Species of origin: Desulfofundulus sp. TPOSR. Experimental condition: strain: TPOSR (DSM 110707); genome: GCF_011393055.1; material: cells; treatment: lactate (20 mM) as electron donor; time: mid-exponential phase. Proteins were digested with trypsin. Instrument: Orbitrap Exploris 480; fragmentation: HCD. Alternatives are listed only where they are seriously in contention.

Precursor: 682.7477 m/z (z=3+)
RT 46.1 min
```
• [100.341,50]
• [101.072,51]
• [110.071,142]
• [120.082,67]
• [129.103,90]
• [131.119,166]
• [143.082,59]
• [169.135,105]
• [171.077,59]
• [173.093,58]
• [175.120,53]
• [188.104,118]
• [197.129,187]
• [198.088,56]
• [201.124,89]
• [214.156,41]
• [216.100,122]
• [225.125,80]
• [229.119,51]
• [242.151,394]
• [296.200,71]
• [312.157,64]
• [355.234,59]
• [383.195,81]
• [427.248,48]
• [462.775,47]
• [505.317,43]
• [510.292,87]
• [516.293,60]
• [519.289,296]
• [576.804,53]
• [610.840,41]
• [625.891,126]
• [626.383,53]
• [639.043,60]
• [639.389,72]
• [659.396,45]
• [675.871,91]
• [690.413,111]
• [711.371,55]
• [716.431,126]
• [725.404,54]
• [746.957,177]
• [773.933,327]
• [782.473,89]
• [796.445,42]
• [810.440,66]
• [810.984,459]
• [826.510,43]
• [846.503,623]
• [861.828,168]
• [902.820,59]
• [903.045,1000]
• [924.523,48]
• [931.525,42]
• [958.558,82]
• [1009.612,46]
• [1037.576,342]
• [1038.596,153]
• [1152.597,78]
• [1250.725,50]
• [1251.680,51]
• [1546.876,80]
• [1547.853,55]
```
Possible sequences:
#1 LQLAGALEGVIAQQLLPRR (0.90)
Molecular formula: C91H160N28O25; Theoretical neutral mass: 2045.2109 Da; Precursor error: +5.0 ppm; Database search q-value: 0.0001; Residues whose order the peaks leave open: L1-Q2, G9-R18
Interpreted peaks: immonium Q = 101.072 | y1 = 175.120 | a2 = 214.156 | b2-NH3 = 225.125 | b2 = 242.151 | b3 = 355.234 | y11^2 = 625.891 | y12^2 = 690.413 | y13^2 = 746.957 | y14^2 = 782.473 | y15^2 = 810.984 | y16^2 = 846.503 | y17^2 = 903.045 | y18-NH3^2 = 958.558